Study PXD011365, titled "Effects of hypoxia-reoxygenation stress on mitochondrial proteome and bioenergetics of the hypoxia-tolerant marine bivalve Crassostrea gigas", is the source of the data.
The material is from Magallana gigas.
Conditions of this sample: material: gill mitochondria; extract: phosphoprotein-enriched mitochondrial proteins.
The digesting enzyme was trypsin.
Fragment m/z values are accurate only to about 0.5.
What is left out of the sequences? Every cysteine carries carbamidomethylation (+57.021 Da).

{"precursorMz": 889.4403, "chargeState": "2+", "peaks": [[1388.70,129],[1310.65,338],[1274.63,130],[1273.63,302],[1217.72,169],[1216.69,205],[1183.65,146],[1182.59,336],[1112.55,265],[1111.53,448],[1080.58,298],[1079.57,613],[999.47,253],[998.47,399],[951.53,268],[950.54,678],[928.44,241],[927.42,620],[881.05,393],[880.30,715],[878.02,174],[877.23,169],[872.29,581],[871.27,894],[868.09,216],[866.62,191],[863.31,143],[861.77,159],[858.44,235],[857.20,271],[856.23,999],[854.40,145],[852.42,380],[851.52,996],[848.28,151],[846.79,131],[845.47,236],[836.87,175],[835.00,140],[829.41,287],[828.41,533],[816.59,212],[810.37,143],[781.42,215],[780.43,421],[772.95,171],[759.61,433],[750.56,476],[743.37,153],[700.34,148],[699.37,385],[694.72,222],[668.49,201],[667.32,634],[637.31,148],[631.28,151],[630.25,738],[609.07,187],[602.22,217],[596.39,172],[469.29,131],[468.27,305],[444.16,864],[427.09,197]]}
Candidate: FIEDGHEVALAQSYAK
Estimated confidence: 0.99
Mods: none
Molecular formula: C80H120N20O26
Mass error: -1.2 ppm
Bond coverage: 11 of 15
Observed mass: 1776.866 Da
Assigned peaks:
468.27,y4
469.29,y4 isotope
596.39,y5
609.07,y11²⁺
637.31,y12²⁺
667.32,y6
668.49,y6 isotope
699.37,b6
700.34,b6 isotope
759.61,y14²⁺
780.43,y7
781.42,y7 isotope
810.37,b7-H2O
828.41,b7
829.41,b7 isotope
851.52,y8
852.42,y8 isotope
880.30,p-H2O²⁺
927.42,b8
928.44,b8 isotope
950.54,y9
951.53,y9 isotope
998.47,b9
999.47,b9 isotope
1079.57,y10
1080.58,y10 isotope
1111.53,b10
1112.55,b10 isotope
1182.59,b11
1183.65,b11 isotope
1216.69,y11
1217.72,y11 isotope
1273.63,y12
1274.63,y12 isotope
1310.65,b12
1388.70,y13